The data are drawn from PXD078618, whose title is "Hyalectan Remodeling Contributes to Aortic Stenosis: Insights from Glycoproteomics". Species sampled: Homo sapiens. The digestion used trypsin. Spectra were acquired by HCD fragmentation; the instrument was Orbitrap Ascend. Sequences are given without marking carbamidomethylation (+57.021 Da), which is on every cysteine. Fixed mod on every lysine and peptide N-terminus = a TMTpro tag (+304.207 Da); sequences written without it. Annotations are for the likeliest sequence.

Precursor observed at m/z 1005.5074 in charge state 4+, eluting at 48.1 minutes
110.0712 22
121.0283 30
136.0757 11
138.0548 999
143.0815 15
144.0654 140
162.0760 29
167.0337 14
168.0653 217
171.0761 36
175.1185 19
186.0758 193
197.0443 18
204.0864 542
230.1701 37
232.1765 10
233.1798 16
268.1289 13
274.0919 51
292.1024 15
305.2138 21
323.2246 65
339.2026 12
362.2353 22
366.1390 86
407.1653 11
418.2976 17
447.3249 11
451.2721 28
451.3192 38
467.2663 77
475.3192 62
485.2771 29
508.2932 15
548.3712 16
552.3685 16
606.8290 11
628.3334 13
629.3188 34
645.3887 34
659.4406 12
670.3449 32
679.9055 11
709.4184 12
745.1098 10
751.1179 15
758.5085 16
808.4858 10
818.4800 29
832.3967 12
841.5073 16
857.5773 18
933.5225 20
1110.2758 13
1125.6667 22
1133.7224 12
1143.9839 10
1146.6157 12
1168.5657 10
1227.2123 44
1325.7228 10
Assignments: 451.3192 y1 +K, 552.3685 y2 +T, 418.2976 b1 +L, 659.4406 b3 +LQ, 758.5085 b4 +V, 857.5773 b5 +V, 1133.7224 b7 +YL, 138.0548 HexNAc fragment oxonium, 144.0654 HexNAc fragment oxonium, 168.0653 HexNAc-2H2O oxonium, 186.0758 HexNAc-H2O oxonium, 204.0864 HexNAc oxonium, 366.1390 HexHexNAc oxonium, 818.4800 Y1^3, 1125.6667 Y0^2, 1227.2123 Y1^2, 110.0712 imm H, 136.0757 imm Y, 305.2138 tag ion
Sequences that fit:
1. LLQVVYLHSNNITK carrying about 1769 Da of N-glycan of unsettled composition | very likely
Measured neutral mass: 4018.000 Da